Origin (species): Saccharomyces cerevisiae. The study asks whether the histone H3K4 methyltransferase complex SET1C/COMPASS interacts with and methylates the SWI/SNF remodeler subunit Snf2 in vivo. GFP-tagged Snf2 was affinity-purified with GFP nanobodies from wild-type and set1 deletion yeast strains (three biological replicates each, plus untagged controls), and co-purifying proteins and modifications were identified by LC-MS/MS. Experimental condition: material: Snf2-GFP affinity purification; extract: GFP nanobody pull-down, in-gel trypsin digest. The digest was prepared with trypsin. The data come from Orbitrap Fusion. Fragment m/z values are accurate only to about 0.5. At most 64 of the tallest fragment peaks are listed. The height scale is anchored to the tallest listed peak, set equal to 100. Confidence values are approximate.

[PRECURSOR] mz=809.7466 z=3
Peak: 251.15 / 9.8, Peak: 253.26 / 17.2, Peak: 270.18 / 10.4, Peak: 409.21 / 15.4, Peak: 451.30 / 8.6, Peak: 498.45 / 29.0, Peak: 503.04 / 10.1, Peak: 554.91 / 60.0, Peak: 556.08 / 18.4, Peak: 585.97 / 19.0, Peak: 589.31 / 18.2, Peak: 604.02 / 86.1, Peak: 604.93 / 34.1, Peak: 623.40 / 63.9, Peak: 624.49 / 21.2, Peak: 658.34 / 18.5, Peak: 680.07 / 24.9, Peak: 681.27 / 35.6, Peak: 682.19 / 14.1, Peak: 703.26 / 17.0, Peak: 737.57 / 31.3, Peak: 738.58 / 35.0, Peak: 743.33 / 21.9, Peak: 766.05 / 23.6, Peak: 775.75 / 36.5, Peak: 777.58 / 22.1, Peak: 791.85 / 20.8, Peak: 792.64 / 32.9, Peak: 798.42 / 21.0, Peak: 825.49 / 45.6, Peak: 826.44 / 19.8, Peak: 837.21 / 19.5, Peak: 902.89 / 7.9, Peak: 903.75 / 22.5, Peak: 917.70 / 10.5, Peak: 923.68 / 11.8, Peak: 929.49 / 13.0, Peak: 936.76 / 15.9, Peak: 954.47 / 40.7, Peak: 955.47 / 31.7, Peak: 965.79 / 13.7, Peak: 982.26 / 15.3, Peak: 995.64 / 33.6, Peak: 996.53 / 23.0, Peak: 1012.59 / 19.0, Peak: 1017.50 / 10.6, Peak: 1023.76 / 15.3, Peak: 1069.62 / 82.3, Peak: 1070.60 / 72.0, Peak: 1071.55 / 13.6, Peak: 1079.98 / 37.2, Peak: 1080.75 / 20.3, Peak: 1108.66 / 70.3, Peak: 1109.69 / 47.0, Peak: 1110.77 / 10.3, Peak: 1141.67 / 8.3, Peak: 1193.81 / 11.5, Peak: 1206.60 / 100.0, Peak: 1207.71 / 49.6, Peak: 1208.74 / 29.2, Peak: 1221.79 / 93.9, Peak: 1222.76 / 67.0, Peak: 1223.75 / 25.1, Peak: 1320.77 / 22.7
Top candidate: LRPE(+57.02)QLSNIIHDESDTISFR, probability 70%; else anything else, probability 30%
Neutral mass: 2426.218 Da
Assigned peaks:
Peak: 251.15 / 9.8 (none), Peak: 253.26 / 17.2 (b2-17), Peak: 270.18 / 10.4 (b2), Peak: 409.21 / 15.4 (y3), Peak: 451.30 / 8.6 (none), Peak: 498.45 / 29.0 (b8^2), Peak: 503.04 / 10.1 (none), Peak: 554.91 / 60.0 (b9^2), Peak: 556.08 / 18.4 (none), Peak: 585.97 / 19.0 (none), Peak: 589.31 / 18.2 (none), Peak: 604.02 / 86.1 (y10^2), Peak: 604.93 / 34.1 (none), Peak: 623.40 / 63.9 (y5), Peak: 624.49 / 21.2 (y5+i), Peak: 658.34 / 18.5 (none), Peak: 680.07 / 24.9 (b11^2), Peak: 681.27 / 35.6 (none), Peak: 682.19 / 14.1 (none), Peak: 703.26 / 17.0 (none), Peak: 737.57 / 31.3 (b12^2), Peak: 738.58 / 35.0 (y6), Peak: 743.33 / 21.9 (none), Peak: 766.05 / 23.6 (none), Peak: 775.75 / 36.5 (none), Peak: 777.58 / 22.1 (b6-17), Peak: 791.85 / 20.8 (none), Peak: 792.64 / 32.9 (none), Peak: 798.42 / 21.0 (none), Peak: 825.49 / 45.6 (y7), Peak: 826.44 / 19.8 (y7+i), Peak: 837.21 / 19.5 (none), Peak: 902.89 / 7.9 (b15^2), Peak: 903.75 / 22.5 (none), Peak: 917.70 / 10.5 (none), Peak: 923.68 / 11.8 (none), Peak: 929.49 / 13.0 (none), Peak: 936.76 / 15.9 (none), Peak: 954.47 / 40.7 (y8), Peak: 955.47 / 31.7 (y8+i), Peak: 965.79 / 13.7 (none), Peak: 982.26 / 15.3 (none), Peak: 995.64 / 33.6 (b8), Peak: 996.53 / 23.0 (b8+i), Peak: 1012.59 / 19.0 (none), Peak: 1017.50 / 10.6 (none), Peak: 1023.76 / 15.3 (none), Peak: 1069.62 / 82.3 (y9), Peak: 1070.60 / 72.0 (none), Peak: 1071.55 / 13.6 (none), Peak: 1079.98 / 37.2 (y18^2), Peak: 1080.75 / 20.3 (none), Peak: 1108.66 / 70.3 (b9), Peak: 1109.69 / 47.0 (b9+i), Peak: 1110.77 / 10.3 (none), Peak: 1141.67 / 8.3 (none), Peak: 1193.81 / 11.5 (none), Peak: 1206.60 / 100.0 (y10), Peak: 1207.71 / 49.6 (y10+i), Peak: 1208.74 / 29.2 (none), Peak: 1221.79 / 93.9 (b10), Peak: 1222.76 / 67.0 (b10+i), Peak: 1223.75 / 25.1 (none), Peak: 1320.77 / 22.7 (none)